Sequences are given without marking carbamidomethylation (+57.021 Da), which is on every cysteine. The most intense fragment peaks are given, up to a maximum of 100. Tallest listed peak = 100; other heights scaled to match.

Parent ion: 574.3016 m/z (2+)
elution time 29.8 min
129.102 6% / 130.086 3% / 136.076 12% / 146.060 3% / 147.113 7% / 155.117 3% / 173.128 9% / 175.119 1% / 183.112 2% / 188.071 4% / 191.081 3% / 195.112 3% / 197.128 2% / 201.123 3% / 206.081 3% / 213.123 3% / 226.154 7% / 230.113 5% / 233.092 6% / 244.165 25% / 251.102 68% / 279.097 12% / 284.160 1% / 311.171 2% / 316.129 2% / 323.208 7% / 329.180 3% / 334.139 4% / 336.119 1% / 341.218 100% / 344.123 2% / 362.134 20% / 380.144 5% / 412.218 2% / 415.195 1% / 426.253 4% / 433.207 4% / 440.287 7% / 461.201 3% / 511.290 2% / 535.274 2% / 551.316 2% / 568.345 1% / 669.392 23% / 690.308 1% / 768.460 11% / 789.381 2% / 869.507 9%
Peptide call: DYTVTQVPPK (prob. 0.99)
Share of listed intensity explained: 89%; Bonds covered: 8 of 9; Protein match: BTB/POZ domain-containing protein KCTD17 (KCTD17, Q8N5Z5); Species: Homo sapiens; Order not shown by the fragments: D1-Y2
Assignments:
147.113 → y1
244.165 → y2
341.218 → y3
440.287 → y4
568.345 → y5
669.392 → y6
768.460 → y7
869.507 → y8
279.097 → b2
380.144 → b3
129.102 → y1-H2O
130.086 → y1-NH3
226.154 → y2-H2O
323.208 → y3-H2O
551.316 → y5-NH3
426.253 → y8-H2O²⁺
362.134 → b3-H2O
461.201 → b4-H2O
690.308 → b6-H2O
789.381 → b7-H2O
251.102 → a2
173.128 → internal-TV-CO
183.112 → internal-TV-H2O
195.112 → internal-PP
197.128 → internal-VP
201.123 → internal-TV
230.113 → internal-TQ
311.171 → internal-VTQ-H2O
329.180 → internal-VTQ
136.076 → imm(Y)

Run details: This sample is of Homo sapiens origin. Peptides were generated by digestion with trypsin. Which fragmentation method? HCD.